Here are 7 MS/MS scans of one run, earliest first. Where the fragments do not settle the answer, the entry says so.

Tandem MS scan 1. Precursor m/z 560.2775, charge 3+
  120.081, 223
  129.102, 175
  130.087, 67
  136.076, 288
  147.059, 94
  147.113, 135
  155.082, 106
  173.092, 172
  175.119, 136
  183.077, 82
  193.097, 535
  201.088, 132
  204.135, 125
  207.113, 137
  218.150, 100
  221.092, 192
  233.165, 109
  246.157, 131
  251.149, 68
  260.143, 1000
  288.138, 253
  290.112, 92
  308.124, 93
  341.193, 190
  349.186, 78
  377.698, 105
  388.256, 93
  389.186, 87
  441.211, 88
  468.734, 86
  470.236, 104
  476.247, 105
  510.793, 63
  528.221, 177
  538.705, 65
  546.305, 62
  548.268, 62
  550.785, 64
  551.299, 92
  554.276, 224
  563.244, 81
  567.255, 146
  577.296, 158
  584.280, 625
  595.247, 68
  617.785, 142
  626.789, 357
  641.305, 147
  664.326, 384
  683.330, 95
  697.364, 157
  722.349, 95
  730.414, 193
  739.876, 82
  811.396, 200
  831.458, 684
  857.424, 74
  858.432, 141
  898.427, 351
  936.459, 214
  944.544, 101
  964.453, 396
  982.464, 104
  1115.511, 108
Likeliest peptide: EALLHTD(-18.01)GYINEHGK [low]; alternatively EALLHT(-18.01)DGYINEHGK [very low]
Measured neutral mass: 1677.811 Da
Assigned peaks, assuming the first:
147.113  y1
204.135  y2
341.193  y3
470.236  y4
584.280  y5
697.364  y6
349.186  y6++
1115.511  y10
626.789  y11++
683.330  y12++
739.876  y13++
201.088  b2
982.464  b9
129.102  y1-H2O
130.087  y1-NH3
567.255  y5-NH3
617.785  y11-H2O++
183.077  b2-H2O
546.305  b5-H2O
964.453  b9-H2O
173.092  a2
554.276  prec-H2O+++
136.076  Imm-Y

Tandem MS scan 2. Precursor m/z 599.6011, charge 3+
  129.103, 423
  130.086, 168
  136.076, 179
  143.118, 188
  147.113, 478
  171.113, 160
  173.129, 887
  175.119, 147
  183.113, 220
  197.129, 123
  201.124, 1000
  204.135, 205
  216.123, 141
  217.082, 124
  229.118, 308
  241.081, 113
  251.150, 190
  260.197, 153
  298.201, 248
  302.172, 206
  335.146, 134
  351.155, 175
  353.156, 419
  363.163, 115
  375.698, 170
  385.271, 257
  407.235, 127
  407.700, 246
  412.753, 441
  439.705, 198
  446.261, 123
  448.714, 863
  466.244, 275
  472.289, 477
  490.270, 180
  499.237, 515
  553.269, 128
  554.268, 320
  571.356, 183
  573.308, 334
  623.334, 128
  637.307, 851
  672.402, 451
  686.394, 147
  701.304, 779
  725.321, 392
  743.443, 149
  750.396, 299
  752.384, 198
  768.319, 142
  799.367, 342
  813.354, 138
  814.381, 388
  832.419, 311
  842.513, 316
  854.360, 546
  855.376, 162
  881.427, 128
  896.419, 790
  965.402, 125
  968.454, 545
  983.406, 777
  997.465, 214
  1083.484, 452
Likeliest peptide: SQHLSGDEEIM(+15.99)M(+31.99)MLK [low]; alternatively SQHLSGDEEIMM(+31.99)M(+15.99)LK [very low]; alternatively SQHLSGDEEIM(+31.99)MM(+15.99)LK [very low]
Measured neutral mass: 1795.781 Da
Assigned peaks, assuming the first:
147.113  y1
260.197  y2
554.268  y4
701.304  y5
351.155  y5++
814.381  y6
407.700  y6++
855.376  y14++
353.156  b3
466.244  b4
553.269  b5
725.321  b7
363.163  b7++
854.360  b8
983.406  b9
129.103  y1-H2O
130.086  y1-NH3
637.307  y5-CH4SO
375.698  y6-CH4SO++
335.146  b3-H2O
965.402  b9-H2O

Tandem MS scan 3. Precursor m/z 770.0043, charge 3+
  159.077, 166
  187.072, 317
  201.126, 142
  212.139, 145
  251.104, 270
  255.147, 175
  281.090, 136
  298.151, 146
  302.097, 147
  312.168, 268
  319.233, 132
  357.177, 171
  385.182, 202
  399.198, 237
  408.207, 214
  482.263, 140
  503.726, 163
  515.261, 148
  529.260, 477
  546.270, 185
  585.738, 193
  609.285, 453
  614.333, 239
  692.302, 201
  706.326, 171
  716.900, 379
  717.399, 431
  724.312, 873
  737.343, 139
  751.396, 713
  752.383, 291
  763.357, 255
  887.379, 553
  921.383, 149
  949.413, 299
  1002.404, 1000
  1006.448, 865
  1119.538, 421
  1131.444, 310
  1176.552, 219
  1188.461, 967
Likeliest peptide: KDLYNEGEGLGEDYDSNSSSK selected as M+1 [high]
Modifications: none; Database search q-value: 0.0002; Measured neutral mass: 2306.991 Da (M+1 peak)
Assigned peaks:
408.207  y4
609.285  y6
724.312  y7
887.379  y8
1002.404  y9
1131.444  y10
1188.461  y11
763.357  b6
949.413  b8
1006.448  b9
503.726  b9++
1119.538  b10
1176.552  b11
585.738  y11-H2O++
159.077  internal EG-CO
187.072  internal EG
302.097  internal GED
357.177  internal GEGL

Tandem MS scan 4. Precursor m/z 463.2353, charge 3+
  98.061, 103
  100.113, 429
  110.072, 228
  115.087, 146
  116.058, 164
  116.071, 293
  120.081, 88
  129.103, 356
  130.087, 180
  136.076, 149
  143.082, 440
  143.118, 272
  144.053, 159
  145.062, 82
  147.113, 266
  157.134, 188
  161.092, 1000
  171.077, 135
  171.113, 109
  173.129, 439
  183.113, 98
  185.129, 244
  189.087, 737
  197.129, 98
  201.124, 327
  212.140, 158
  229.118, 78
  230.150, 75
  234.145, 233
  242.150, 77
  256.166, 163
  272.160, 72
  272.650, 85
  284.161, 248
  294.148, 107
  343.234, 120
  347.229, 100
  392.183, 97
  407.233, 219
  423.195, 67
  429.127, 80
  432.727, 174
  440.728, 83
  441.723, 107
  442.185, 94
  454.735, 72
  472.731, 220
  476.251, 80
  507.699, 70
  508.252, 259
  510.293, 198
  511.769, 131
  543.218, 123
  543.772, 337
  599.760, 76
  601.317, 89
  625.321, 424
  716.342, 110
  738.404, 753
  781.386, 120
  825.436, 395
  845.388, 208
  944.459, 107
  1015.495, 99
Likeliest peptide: TSIAAVEDH(+57.02)IM(+15.99)K [low]; alternatively TSIAAVED(+57.02)HIM(+15.99)K [very low]
Measured neutral mass: 1386.684 Da
Assigned peaks, assuming the first:
147.113  y1
294.148  y2
407.233  y3
601.317  y4
716.342  y5
845.388  y6
423.195  y6++
944.459  y7
472.731  y7++
1015.495  y8
508.252  y8++
543.772  y9++
189.087  b2
129.103  y1-H2O
130.087  y1-NH3
230.150  y2-CH4SO
343.234  y3-CH4SO
781.386  y6-CH4SO
440.728  y7-CH4SO++
476.251  y8-CH4SO++
511.769  y9-CH4SO++
171.077  b2-H2O
284.161  b3-H2O
161.092  a2
242.150  internal AAV
256.166  internal IAA
272.160  internal SIA
110.072  Imm-H

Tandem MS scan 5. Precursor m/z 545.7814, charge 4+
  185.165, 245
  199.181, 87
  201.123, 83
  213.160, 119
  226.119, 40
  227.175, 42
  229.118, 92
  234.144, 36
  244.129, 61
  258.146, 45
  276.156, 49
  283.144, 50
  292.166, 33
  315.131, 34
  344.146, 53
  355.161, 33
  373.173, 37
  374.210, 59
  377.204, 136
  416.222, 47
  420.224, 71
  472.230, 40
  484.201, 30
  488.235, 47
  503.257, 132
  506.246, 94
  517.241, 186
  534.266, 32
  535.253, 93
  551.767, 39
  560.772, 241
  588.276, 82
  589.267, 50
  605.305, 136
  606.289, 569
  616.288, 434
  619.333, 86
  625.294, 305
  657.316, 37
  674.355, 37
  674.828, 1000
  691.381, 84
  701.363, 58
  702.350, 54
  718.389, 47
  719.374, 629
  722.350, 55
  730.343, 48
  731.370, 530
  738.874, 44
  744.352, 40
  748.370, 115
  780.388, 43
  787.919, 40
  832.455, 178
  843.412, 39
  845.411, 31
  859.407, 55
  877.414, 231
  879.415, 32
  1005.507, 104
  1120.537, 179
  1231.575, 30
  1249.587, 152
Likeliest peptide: KYQN(+0.98)AIIVEDKEELETEK [fairly high]
Modifications: deamidation on N4; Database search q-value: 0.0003; Measured neutral mass: 2179.096 Da
Assigned peaks:
276.156  y2
377.204  y3
506.246  y4
619.333  y5
748.370  y6
877.414  y7
1005.507  y8
503.257  y8++
1120.537  y9
560.772  y9++
1249.587  y10
625.294  y10++
674.828  y11++
731.370  y12++
787.919  y13++
292.166  b2
420.224  b3
535.253  b4
606.289  b5
719.374  b6
832.455  b7
258.146  y2-H2O
488.235  y4-H2O
859.407  y7-H2O
551.767  y9-H2O++
1231.575  y10-H2O
616.288  y10-H2O++
517.241  b4-H2O
588.276  b5-H2O
589.267  b5-NH3
701.363  b6-H2O
702.350  b6-NH3
691.381  a6
185.165  internal IV-CO
199.181  internal II-CO
201.123  internal VE-CO
213.160  internal IV
227.175  internal II
229.118  internal VE
244.129  internal DK
315.131  internal QN(+0.98)A
344.146  internal VED
355.161  internal EDK-H2O
373.173  internal EDK

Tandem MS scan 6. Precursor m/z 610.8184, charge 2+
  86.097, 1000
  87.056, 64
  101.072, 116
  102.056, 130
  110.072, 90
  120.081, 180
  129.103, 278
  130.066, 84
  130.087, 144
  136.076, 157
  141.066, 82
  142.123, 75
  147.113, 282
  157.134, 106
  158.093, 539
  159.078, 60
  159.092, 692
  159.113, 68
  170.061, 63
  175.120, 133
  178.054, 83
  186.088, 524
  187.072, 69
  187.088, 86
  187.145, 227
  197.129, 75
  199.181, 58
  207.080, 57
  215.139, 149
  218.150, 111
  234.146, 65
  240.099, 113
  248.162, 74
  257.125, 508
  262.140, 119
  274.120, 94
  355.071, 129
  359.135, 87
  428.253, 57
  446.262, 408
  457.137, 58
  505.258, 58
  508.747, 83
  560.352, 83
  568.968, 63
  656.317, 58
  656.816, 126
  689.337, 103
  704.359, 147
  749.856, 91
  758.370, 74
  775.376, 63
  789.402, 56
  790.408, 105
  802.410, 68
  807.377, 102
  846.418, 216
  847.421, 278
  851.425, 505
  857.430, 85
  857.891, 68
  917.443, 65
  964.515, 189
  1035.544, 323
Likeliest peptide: (+57.02)-GAAIFNENLSK [low]
Measured neutral mass: 1219.622 Da
Assigned peaks:
147.113  y1
234.146  y2
704.359  y6
851.425  y7
964.515  y8
1035.544  y9
186.088  b2
257.125  b3
129.103  y1-H2O
130.087  y1-NH3
87.056  a1
158.093  a2
86.097  Imm-L/I
102.056  Imm-E
120.081  Imm-F

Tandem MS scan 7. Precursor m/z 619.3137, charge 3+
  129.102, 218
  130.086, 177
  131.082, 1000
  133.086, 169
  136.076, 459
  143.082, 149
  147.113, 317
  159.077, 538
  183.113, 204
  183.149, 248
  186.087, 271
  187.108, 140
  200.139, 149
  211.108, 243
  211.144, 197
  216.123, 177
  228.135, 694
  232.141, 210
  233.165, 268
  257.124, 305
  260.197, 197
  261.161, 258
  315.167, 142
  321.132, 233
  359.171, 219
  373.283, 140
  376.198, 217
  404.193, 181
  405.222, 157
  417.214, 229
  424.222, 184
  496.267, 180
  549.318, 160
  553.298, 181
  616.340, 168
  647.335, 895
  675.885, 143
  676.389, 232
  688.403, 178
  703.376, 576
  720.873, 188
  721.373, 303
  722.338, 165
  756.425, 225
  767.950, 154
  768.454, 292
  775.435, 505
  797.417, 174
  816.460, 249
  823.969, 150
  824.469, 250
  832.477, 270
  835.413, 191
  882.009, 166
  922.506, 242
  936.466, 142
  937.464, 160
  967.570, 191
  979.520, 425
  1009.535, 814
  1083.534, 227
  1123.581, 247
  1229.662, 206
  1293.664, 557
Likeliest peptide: SAGGAAFPLFTIQM(+15.99)YHK selected as M+1 [high]
Modifications: oxidation on M14; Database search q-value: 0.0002; Measured neutral mass: 1854.919 Da (M+1 peak)
Assigned peaks:
147.113  y1
722.338  y5
835.413  y6
936.466  y7
1083.534  y8
1293.664  y10
647.335  y10++
720.873  y11++
159.077  b2
129.102  y1-H2O
130.086  y1-NH3
1229.662  y10-CH4SO
131.082  a2
186.087  internal AGG
257.124  internal AGGA
136.076  Imm-Y
721.373  y11++ M+1
937.464  y7 M+1

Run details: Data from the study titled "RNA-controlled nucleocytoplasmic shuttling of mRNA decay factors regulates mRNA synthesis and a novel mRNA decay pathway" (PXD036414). Sample organism: Saccharomyces cerevisiae. The study asks how nucleocytoplasmic shuttling of the yeast mRNA decay factor Xrn1, imported by the karyopherin Kap120 through two nuclear localization sequences, controls mRNA synthesis and decay. Proteomics runs profile the interactome of FLAG-tagged Xrn1 purified from yeast. FLAG-tagged Xrn1 interactome affinity purified from yeast, separated by SDS-PAGE, in-gel trypsin digestion, LC-MS/MS on Q Exactive. Sample conditions: treatment: anti-FLAG pull-down (bait Xrn1-FLAG); extract: SDS-PAGE in-gel tryptic digest. Enzyme: trypsin. The instrument was Q Exactive, and the fragmentation method was HCD.